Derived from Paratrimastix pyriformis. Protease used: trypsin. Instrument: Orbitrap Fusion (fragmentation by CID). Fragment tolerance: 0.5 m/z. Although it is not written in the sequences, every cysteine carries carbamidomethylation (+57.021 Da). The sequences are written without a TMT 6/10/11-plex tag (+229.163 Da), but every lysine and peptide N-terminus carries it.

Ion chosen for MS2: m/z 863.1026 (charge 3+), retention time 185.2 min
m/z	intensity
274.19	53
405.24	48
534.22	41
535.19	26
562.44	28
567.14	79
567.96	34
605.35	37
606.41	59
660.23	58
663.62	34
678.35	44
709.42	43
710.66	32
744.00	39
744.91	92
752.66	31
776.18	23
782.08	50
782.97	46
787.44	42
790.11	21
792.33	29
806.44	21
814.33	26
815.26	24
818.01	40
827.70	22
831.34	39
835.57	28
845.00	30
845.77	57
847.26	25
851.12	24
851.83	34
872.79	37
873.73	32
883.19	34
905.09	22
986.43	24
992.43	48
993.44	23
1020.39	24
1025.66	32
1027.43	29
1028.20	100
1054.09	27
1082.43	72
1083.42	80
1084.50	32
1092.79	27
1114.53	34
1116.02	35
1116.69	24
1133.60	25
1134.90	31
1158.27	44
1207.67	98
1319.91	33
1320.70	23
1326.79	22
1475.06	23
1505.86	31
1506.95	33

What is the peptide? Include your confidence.
QYSTPVDIWSVGCIFAEMVR
Estimated confidence: secure

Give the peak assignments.
y9 1082.43 | y2 274.19 | b12^2+ 782.08 | y3 405.24 | b15^2+ 992.43 | b4 709.42 | y4 534.22 | y5 605.35 | y19^2+ 1116.02 | b11 isotope 1506.95 | b11 1505.86 | b16^2+ 1027.43 | b8 1133.60 | b7 1020.39 | b5 806.44